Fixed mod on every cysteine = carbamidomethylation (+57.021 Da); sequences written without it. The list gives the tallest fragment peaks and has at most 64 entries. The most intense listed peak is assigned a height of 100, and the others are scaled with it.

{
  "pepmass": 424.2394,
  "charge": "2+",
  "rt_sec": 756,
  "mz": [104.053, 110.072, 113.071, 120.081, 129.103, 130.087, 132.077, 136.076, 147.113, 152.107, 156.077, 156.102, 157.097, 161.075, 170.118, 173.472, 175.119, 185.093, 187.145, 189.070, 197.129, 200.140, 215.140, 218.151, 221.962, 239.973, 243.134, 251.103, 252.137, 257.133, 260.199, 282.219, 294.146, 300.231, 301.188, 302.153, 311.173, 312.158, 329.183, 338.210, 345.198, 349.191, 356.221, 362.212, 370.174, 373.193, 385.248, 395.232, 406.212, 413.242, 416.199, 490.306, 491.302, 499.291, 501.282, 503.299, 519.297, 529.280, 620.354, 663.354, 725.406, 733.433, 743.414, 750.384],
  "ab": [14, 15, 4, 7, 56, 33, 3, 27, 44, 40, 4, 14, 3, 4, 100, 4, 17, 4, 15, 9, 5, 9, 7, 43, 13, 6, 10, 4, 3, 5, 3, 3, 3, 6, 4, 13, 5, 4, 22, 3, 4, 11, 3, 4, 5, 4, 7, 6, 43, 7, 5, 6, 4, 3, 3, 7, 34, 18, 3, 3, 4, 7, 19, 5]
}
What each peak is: 129.10 = y1-H2O+, 147.11 = y1+, 406.21 = y4+, 218.15 = y2+, 519.30 = y5+, 130.09 = y1-NH3+, 329.18 = b2+, 104.05 = immonium M, 302.15 = int LGM, 349.19 = y3+, 200.14 = y2-H2O+, 385.25 = int K[hydroxyisobutyryl]LG, 733.43 = y6+, 311.17 = b2-H2O+, 373.19 = int LGMA, 301.19 = a2+, 312.16 = b2-NH3+, 499.29 = b4+
What it could be:
1. NK[hydroxyisobutyryl]LGMAK | probable
Mods: hydroxyisobutyrylation on K2
Formula: C36H66N10O11S
Theoretical neutral mass: 846.4633 Da
From protein: Neuronal cell adhesion molecule (Nrcam, Q810U4)
Precursor neutral mass: 846.464 Da
Residues the ladder does not order: none

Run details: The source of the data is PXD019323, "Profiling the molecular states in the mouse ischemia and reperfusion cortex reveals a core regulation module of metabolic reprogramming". The sample derives from Mus musculus. Proteolytic enzyme: trypsin. MS instrument: Q Exactive Plus | fragmentation: HCD.